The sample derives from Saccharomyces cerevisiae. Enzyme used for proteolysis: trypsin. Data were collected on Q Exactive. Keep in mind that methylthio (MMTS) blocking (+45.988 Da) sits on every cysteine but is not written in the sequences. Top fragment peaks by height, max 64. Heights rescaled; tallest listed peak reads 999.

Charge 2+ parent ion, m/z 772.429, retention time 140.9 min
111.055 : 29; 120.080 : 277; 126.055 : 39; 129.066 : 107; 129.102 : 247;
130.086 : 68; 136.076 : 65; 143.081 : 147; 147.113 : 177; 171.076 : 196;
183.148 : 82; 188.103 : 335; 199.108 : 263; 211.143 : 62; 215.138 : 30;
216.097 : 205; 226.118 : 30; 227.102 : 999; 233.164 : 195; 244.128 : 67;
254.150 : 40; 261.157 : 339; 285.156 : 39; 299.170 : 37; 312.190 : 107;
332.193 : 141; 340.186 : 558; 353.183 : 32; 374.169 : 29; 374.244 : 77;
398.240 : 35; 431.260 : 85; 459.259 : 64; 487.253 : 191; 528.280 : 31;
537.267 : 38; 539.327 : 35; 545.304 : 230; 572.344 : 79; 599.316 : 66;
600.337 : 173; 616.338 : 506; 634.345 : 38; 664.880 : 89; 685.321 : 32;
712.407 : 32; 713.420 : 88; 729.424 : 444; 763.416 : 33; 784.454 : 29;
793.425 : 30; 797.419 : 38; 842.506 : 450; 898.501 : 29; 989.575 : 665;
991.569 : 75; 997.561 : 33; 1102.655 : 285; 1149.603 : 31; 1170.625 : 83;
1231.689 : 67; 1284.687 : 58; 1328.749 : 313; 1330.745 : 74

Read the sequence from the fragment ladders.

A neutral mass of 1542.843 Da follows from the precursor at m/z 772.429 with charge 2+.

y series, C-terminal end first, starting from the mass of water plus a proton (19.018):
y1 147.113: +128.095 = K
y2 261.157: +114.044 = N
y3 332.193: +71.036 = A
y4 431.260: +99.067 = V
y5 545.304: +114.044 = N
y6 616.338: +71.034 = A
y7 729.424: +113.086 = L/I
y8 842.506: +113.082 = L/I
y9 989.575: +147.069 = F
y10 1102.655: +113.080 = L/I
y11 1231.689: +129.034 = E
y12 1328.749: +97.060 = P
Whole peptide (MH+) minus the last y ion: 215.10 = a gap that may be N + T, or Q + S (this step gives no order)

The steps fix {215.10}PELFLLANVANK, where a mass stands for residues that they leave open. L is written for L/I.

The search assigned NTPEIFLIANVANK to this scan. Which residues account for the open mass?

215.10: NT, 215.091 by calculation
Its calculated mass is 1542.841 Da, and the precursor gives 1542.843.

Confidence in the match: secure
Assignments: 147.113 (y1), 261.157 (y2), 332.193 (y3), 431.260 (y4), 545.304 (y5), 616.338 (y6), 729.424 (y7), 842.506 (y8), 989.575 (y9), 1102.655 (y10), 1231.689 (y11), 1328.749 (y12), 664.880 (y12(2+)), 216.097 (b2), 129.102 (y1-H2O), 130.086 (y1-NH3), 244.128 (y2-NH3), 528.280 (y5-NH3), 599.316 (y6-NH3), 537.267 (b5-H2O), 685.321 (b6-NH3), 797.419 (b7-H2O), 188.103 (a2), 285.156 (a3), 763.416 (p-H2O(2+)), 199.108 (int(TP)), 227.102 (int(PE)), 299.170 (int(IAN)), 340.186 (int(PEI)), 374.244 (int(IFL)), 398.240 (int(IANV)), 487.253 (int(PEIF)), 600.337 (int(PEIFL)), 713.420 (int(PEIFLI)), 120.080 (imm(F))